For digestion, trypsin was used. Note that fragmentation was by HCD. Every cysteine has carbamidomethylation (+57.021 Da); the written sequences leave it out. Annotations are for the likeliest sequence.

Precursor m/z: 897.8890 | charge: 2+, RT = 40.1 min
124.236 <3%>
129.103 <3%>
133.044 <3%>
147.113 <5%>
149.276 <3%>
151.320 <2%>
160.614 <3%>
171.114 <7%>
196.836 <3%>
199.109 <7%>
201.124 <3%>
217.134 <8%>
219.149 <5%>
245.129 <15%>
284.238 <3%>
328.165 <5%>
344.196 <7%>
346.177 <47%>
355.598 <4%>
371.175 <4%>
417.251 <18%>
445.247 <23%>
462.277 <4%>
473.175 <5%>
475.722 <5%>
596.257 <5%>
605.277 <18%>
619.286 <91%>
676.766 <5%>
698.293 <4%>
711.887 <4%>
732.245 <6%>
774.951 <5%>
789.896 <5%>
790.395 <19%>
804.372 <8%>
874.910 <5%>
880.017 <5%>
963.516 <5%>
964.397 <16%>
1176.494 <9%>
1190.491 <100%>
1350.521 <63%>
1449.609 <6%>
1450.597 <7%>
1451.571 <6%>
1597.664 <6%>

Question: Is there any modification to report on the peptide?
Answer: No, there is none to report.

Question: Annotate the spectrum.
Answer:
ion	m/z
y1 +K	147.11
y5	619.29
y7 +GQ	804.37
y8 +C	964.40
y10 +PE	1190.49
y11 +C	1350.52
y12 +V	1449.61
b2 +TP	199.11
b3 +F	346.18
b4 +V	445.25
b5 +C	605.28
b10	1176.49
y1-H2O	129.10
y3-H2O	344.20
b3-H2O	328.17
a2	171.11
a4	417.25
int. PF-CO	217.13
int. PF	245.13
immonium C(cam)	133.04

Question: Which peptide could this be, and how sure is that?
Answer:
- TPFVCPECGQPCSQK (confidence 99%)